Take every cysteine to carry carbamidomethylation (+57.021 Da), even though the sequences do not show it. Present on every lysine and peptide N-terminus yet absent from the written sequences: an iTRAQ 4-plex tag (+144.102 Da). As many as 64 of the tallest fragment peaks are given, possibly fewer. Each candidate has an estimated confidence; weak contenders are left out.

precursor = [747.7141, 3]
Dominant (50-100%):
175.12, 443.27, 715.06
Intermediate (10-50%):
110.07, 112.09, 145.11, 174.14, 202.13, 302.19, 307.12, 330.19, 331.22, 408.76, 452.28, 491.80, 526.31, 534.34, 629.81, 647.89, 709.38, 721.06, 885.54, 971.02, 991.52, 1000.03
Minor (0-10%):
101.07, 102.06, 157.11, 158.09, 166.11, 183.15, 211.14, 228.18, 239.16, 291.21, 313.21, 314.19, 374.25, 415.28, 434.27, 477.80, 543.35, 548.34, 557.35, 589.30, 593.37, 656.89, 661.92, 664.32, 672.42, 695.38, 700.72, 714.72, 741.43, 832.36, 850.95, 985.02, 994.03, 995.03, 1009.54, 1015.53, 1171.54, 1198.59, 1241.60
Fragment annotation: immonium Q = 101.07; immonium E = 102.06; immonium R-NH3 = 112.09; tag ion = 145.11; y1-H2O = 157.11; y1-NH3 = 158.09; y2(2+) = 166.11; a1 = 174.14; y1 = 175.12; int(PL-CO) = 183.15; b1 = 202.13; int(PL) = 211.14; a2 = 302.19; y2-H2O = 313.21; y2-NH3 = 314.19; b2 = 330.19; y2 = 331.22; int(TK) = 374.25; b5(2+) = 408.76; a3 = 415.28; b3 = 443.27; b7-H3PO4(2+) = 491.80; b4-H2O = 526.31; b8-H3PO4(2+) = 548.34; y4 = 589.30; y10(2+) = 629.81; b10-H3PO4(2+) = 647.89; y11-H3PO4(2+) = 664.32; parent-H3PO4(3+) = 715.06; y6-NH3 = 832.36; y13-H3PO4(2+) = 850.95; b6-H3PO4 = 885.54; b15-H3PO4(2+) = 985.02; y10-NH3 = 1241.60
Shortlist: {"GQLTKS[Phospho]PLAQMEEERR": "99%"}
PTMs: phosphorylation on S6
Precursor error: -1.0 ppm
Explained intensity: 71%
Bond coverage: 8 of 15
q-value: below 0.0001
Protein match: Septin-7 (Septin7, O55131)
Observed mass: 2240.120 Da

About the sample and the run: Taxonomy: Mus musculus. Recorded for this sample: material: primary astrocytes; extract: singly phosphorylated peptides; fraction: 2. The enzyme used for digestion was trypsin. Run on Q Exactive.